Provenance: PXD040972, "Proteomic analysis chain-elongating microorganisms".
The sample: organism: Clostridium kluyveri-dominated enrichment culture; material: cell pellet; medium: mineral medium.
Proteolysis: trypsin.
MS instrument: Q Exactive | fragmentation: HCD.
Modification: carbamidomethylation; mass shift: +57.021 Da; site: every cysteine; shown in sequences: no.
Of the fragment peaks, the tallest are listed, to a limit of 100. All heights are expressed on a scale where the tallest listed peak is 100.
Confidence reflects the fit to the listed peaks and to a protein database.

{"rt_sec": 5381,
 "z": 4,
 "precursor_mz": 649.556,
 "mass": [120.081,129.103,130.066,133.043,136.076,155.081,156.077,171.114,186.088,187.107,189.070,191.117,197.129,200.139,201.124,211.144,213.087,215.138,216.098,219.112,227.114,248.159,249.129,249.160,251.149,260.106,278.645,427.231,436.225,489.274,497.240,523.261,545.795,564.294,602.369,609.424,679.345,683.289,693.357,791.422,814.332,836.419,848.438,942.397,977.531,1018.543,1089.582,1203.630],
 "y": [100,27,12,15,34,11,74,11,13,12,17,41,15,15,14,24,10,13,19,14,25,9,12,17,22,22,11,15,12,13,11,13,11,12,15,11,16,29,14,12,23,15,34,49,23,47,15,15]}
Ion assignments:
imm(F) 120.081
imm(C(cam)) 133.043
y1 156.077
int GL 171.114
int NA 186.088
int GM 189.070
int AF-CO 191.117
int SL 201.124
int TN 216.098
int AF 219.112
y2 227.114
b2 251.149
int MAG 260.106
y4 427.231
b4 436.225
b5 523.261
y5 564.294
b6 683.289
y7 791.422
b7 814.332
y8 848.438
b9 942.397
y10 1018.543
y11 1089.582
y12 1203.630
Assignment: LHNASCMAGMAFTNAGLGINHSLAH
Confidence: firm
Bonds covered: 15 of 24 | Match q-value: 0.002 | Neutral mass: 2594.195 Da | Specificity: one end was not made by the enzyme | Order not shown by the fragments: L1-H2, N3-A4, A8-G9, M10-T13, G16-L17, I19-N20, S22-L23